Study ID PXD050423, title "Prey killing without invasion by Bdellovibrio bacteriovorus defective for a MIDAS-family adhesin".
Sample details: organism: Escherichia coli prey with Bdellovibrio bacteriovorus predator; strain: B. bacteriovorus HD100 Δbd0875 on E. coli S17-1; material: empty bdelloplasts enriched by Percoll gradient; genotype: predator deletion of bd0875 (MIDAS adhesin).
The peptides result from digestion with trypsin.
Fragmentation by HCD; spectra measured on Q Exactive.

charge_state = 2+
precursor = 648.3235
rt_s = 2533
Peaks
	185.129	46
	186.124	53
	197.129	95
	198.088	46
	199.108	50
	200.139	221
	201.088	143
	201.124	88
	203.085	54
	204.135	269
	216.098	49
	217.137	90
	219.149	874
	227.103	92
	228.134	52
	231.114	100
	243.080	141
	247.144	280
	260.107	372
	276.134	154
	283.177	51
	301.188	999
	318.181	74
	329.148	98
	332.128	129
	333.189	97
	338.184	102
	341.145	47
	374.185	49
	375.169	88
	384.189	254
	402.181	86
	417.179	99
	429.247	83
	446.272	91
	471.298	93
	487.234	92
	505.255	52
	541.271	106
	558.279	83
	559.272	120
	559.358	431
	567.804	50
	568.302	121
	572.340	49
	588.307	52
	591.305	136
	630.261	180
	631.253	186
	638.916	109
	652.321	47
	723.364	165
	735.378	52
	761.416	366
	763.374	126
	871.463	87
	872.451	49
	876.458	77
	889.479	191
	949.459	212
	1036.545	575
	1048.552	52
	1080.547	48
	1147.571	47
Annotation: 333.19: y3+ +GTR, 446.27: y4+ +L, 559.36: y5+ +I, 761.42: y7+ +SD, 889.48: y8+ +Q, 1036.55: y9+ +F, 260.11: b2+ +MQ, 429.25: y4-NH3+, 871.46: y8-H2O+, 872.45: y8-NH3+, 1147.57: y10-NH3+, 243.08: b2-NH3+
Peptide matches:
1) MQFQSDILGTR (confidence 0.99)
Elemental formula: C55H90N16O18S
Mass error: -1.2 ppm
Intensity explained: 26%